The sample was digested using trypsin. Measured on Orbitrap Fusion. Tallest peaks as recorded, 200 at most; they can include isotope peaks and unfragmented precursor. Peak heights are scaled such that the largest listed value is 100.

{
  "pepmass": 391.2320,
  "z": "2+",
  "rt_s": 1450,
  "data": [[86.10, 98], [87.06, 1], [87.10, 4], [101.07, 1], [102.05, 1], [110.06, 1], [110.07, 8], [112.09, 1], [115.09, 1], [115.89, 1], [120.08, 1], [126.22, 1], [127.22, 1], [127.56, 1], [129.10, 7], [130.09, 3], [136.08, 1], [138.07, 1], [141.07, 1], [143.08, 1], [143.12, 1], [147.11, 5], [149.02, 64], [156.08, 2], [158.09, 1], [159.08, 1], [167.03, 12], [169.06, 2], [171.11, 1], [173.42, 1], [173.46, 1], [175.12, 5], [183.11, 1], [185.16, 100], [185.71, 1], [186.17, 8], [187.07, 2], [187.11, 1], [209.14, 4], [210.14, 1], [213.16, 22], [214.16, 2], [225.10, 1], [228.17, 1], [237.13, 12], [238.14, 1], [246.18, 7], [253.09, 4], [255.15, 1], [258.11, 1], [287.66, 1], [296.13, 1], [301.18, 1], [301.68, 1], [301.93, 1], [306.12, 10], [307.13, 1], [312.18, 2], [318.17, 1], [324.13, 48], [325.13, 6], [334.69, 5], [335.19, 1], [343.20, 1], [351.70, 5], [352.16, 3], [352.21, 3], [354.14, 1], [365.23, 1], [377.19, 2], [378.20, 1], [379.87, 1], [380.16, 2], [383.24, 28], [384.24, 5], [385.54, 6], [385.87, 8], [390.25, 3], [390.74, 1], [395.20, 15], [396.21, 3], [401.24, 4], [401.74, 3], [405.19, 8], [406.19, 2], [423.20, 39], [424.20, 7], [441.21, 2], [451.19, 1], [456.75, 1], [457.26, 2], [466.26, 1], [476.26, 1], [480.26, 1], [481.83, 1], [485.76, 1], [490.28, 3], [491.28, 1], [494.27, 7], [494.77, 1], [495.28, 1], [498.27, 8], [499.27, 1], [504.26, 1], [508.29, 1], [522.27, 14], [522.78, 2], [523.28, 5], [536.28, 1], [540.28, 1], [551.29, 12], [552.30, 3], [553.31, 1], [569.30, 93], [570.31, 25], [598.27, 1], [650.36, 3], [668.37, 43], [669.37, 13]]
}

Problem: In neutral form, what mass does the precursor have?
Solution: By the relation M = (m/z − 1.00728) × 2, M is 780.449 Da.

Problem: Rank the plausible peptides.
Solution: IVADHVK
Reliability: 0.99
Other candidates: nothing close

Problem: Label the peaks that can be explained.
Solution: imm(L/I) (86.10), imm(L/I) isotope (87.10), imm(H) (110.07), y1-H2O (129.10), y1-NH3 (130.09), internal VA-CO (143.12), y1 (147.11), internal AD-CO (159.08), internal VA (171.11), a2 (185.16), a2 isotope (186.17), internal AD (187.07), internal HV-CO (209.14), internal HV-CO isotope (210.14), b2 (213.16), b2 isotope (214.16), internal DH-CO (225.10), y2-H2O (228.17), internal HV (237.13), internal HV isotope (238.14), y2 (246.18), internal DH (253.09), internal ADH (324.13), internal ADH isotope (325.13), y6²⁺ (334.69), y6²⁺ isotope (335.19), internal DHV (352.16), y3-H2O (365.23), y3 (383.24), y3 isotope (384.24), internal VADH (423.20), internal VADH isotope (424.20), y4-H2O (480.26), y4 (498.27), y4 isotope (499.27), a5 (508.29), b5 (536.28), y5-H2O (551.29), y5-H2O isotope (552.30), y5 (569.30), y5 isotope (570.31), y6-H2O (650.36), y6 (668.37), y6 isotope (669.37)

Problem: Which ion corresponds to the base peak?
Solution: For m/z 185.16, the assignment is a2: the first 2 residues (IV), charge 1+, minus CO.

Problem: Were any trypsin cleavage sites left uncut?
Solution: No.

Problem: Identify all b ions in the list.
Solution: b2 and b5.